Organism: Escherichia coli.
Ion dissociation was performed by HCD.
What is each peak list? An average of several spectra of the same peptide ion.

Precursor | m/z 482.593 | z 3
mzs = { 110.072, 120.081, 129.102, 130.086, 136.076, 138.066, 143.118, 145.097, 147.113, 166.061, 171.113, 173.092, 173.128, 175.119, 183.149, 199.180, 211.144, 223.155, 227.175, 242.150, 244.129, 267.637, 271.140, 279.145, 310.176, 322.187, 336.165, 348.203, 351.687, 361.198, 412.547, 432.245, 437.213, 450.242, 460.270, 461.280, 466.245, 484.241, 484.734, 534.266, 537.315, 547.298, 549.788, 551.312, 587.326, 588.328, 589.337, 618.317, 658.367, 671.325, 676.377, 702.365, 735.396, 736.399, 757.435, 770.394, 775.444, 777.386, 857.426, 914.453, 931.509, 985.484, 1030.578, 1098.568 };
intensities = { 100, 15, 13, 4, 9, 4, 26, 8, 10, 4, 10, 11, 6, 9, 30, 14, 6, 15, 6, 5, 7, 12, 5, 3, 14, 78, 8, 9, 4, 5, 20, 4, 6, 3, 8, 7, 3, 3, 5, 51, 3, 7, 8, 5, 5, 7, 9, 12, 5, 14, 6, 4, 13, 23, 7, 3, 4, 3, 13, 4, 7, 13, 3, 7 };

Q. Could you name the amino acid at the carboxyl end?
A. Residue: arginine (R).

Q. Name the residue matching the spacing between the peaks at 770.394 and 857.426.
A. It works out to 87.032, which fits serine (S) (residue mass 87.032).

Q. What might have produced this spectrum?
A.
1) PLHLQSVHPDFR	confident

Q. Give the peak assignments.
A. 175.119 = y1+, 322.187 = y2+, 437.213 = y3+, 534.266 = y4+, 267.637 = y4++, 671.325 = y5+, 336.165 = y5++, 770.394 = y6+, 857.426 = y7+, 985.484 = y8+, 1098.568 = y9+, 549.788 = y9++, 618.317 = y10++, 412.547 = y10+++, 450.242 = y11+++, 211.144 = b2+, 348.203 = b3+, 676.377 = b6+, 775.444 = b7+, 484.241 = y8-H2O++, 484.734 = y8-NH3++, 658.367 = b6-H2O+, 757.435 = b7-H2O+, 183.149 = a2+, 242.150 = LQ internal, 466.245 = HLQS internal, 110.072 = Imm-H, 120.081 = Imm-F